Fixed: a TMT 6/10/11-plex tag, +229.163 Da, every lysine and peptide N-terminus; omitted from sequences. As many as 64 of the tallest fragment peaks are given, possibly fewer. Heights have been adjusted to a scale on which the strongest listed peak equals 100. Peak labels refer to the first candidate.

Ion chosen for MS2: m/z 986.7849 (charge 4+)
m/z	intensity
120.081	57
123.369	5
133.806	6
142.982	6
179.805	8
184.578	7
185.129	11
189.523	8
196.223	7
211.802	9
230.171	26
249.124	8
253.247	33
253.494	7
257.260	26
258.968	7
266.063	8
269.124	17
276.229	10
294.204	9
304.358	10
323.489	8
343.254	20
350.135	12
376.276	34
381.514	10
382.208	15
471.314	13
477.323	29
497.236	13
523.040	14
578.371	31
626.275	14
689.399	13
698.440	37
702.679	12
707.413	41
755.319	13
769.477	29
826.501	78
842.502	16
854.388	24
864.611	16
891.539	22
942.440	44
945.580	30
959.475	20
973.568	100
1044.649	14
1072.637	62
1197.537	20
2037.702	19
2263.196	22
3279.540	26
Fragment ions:
y1 +K: 376.276
y2 +T: 477.323
y3 +T: 578.371
y4 +E: 707.413
y6 +AI: 891.539
b1 +I: 343.254
b2 +Q: 471.314
b5 +GIG: 698.440
b6 +A: 769.477
b7 +G: 826.501
b8 +F: 973.568
b9 +V: 1072.637
y4-H2O: 689.399
int. IA: 185.129
int. PGN: 269.124
int. PGNL: 382.208
int. PGNLD: 497.236
int. PGNLDE: 626.275
immonium F: 120.081
intact tag: 230.171
Best candidate: IQGIGAGFVPGNLDEEVVDEVIAISSDVAIETTK
Assignment confidence: 0.90
Elemental formula: C169[13C]8H289N39[15N]2O59 | Precursor error: +0.5 ppm | Share of listed intensity explained: 57% | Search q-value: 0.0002 | Protein match: Cysteine synthase (KIW84_073094, A0A9D4VMZ2) | Location: 286-319 | Protein's organism: Pisum sativum | Observed mass: 3943.110 Da

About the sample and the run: The biological source of the sample is Lathyrus oleraceus subsp. oleraceus. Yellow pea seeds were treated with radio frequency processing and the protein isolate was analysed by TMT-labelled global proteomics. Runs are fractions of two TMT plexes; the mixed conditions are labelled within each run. The sample: material: seed protein isolate. The digest was prepared with trypsin. The peptides were measured on Q Exactive.